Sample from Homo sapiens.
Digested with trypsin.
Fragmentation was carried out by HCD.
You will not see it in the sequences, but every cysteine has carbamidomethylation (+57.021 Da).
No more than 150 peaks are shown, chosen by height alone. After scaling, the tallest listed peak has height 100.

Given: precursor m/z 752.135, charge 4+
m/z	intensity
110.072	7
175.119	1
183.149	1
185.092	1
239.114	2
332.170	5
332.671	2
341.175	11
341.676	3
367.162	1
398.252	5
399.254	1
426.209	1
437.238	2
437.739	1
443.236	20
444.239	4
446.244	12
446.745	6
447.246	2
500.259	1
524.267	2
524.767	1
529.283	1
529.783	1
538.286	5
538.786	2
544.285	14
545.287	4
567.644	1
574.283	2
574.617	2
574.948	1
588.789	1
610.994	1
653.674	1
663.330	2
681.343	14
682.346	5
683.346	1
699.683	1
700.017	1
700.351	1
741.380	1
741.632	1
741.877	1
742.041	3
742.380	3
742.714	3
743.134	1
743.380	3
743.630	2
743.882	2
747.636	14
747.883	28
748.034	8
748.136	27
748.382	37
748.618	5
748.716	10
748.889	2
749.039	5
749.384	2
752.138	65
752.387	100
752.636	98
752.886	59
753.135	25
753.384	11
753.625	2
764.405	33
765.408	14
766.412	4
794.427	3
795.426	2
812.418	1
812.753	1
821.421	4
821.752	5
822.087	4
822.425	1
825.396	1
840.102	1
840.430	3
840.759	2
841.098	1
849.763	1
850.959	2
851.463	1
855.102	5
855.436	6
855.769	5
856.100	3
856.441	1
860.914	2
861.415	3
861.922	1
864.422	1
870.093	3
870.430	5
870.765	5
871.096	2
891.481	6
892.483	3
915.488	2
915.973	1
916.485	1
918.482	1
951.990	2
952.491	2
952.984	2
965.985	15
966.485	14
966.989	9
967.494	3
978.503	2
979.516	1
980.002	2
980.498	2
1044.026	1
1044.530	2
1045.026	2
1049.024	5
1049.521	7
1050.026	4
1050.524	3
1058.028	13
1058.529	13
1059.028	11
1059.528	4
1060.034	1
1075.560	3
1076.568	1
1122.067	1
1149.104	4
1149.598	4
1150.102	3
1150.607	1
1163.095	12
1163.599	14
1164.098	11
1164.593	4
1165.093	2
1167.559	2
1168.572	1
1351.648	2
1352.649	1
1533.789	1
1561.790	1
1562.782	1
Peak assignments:
y1 175.119
y4 443.236
y5 544.285
y6 681.343
y6++ 341.175
y7 794.427
y8 891.481
y8++ 446.244
y9 978.503
y10 1075.560
y10++ 538.286
y16++ 850.959
y16+++ 567.644
y17++ 915.488
y18++ 980.002
y18+++ 653.674
y19++ 1044.530
y25+++ 870.093
b3 398.252
b7 764.405
b9 918.482
b10++ 524.267
b11++ 588.789
b15++ 825.396
b16++ 860.914
b16+++ 574.283
b18++ 965.985
b20++ 1058.028
b22++ 1163.095
b23+++ 821.421
b24+++ 855.102
y4-NH3 426.209
y6-H2O 663.330
y6-H2O++ 332.170
y8-H2O++ 437.238
y10-H2O++ 529.283
b20-H2O++ 1049.024
p-H2O++++ 747.636
p-NH3++++ 747.883
p++++ 752.138
int. PS 185.092
int. HT 239.114
int. PPGD 367.162
imm(H) 110.072
y6-H2O++ isotope 332.671
y6++ isotope 341.676
b3 isotope 399.254
y8-H2O++ isotope 437.739
y4 isotope 444.239
y8++ isotope 446.745
y8++ 2nd isotope 447.246
b10++ isotope 524.767
y10-H2O++ isotope 529.783
y10++ isotope 538.786
y5 isotope 545.287
b16+++ isotope 574.617
b16+++ 2nd isotope 574.948
y6 isotope 682.346
y6 2nd isotope 683.346
p-NH3++++ isotope 748.136
p-NH3++++ 2nd isotope 748.382
p++++ isotope 752.387
p++++ 2nd isotope 752.636
p++++ 3rd isotope 752.886
b7 isotope 765.408
b7 2nd isotope 766.412
y7 isotope 795.426
b23+++ isotope 821.752
b23+++ 2nd isotope 822.087
b23+++ 3rd isotope 822.425
y16++ isotope 851.463
b24+++ isotope 855.436
b24+++ 2nd isotope 855.769
b24+++ 3rd isotope 856.100
b16++ isotope 861.415
b16++ 2nd isotope 861.922
y25+++ isotope 870.430
y25+++ 2nd isotope 870.765
y25+++ 3rd isotope 871.096
y8 isotope 892.483
b18++ isotope 966.485
b18++ 2nd isotope 966.989
b18++ 3rd isotope 967.494
y18++ isotope 980.498
y19++ isotope 1045.026
b20-H2O++ isotope 1049.521
b20-H2O++ 2nd isotope 1050.026
b20-H2O++ 3rd isotope 1050.524
b20++ isotope 1058.529
b20++ 2nd isotope 1059.028
b20++ 3rd isotope 1059.528
y10 isotope 1076.568
b22++ isotope 1163.599
b22++ 2nd isotope 1164.098
b22++ 3rd isotope 1164.593
Potential peptides:
* IQRPPGDPGEEESTRAPLPSPLHTPGNR (0.99)
PTMs: none | Elemental formula: C128H205N41O43 | Theoretical neutral mass: 3004.5115 Da | Bonds covered: 16 of 27 | Protein: Uncharacterized protein C8orf58 (C8orf58, Q8NAV2) | Location: 214-241 | Neutral mass: 3004.511 Da | Residues whose order the peaks leave open: I1-R3, P4-D7, P8-G9, S13-R15, P17-L18, P25-N27